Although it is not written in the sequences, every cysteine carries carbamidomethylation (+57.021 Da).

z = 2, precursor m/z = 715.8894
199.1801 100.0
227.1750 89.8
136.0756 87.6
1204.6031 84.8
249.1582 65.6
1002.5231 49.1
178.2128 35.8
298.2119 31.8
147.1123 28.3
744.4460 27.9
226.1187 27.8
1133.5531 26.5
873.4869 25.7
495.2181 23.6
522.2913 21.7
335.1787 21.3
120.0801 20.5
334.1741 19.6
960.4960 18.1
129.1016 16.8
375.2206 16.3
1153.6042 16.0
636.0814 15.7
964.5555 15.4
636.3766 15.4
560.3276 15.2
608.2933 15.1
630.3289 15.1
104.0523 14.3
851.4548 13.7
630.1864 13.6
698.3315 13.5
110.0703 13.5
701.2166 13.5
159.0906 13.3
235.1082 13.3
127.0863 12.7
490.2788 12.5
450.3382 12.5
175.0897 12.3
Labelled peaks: y1 +K = 147.1123 | y6 = 744.4460 | y7 +E = 873.4869 | y8 +E = 1002.5231 | y9 +M = 1133.5531 | y10 +A = 1204.6031 | b2 +IL = 227.1750 | b3 +A = 298.2119 | y1-H2O = 129.1016 | a2 = 199.1801 | M immonium = 104.0523 | W immonium = 159.0906
Candidates, best first: {"ILAMEEALNWIK": 0.99}
Calculated monoisotopic mass: 1429.7639 Da
Explained intensity: 46%
Cleavages seen: 6 of 11

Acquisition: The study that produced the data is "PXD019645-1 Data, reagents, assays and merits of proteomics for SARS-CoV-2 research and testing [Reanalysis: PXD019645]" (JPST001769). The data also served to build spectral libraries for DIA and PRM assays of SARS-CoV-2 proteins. Protein cleavage by trypsin. Measured on Orbitrap Fusion Lumos.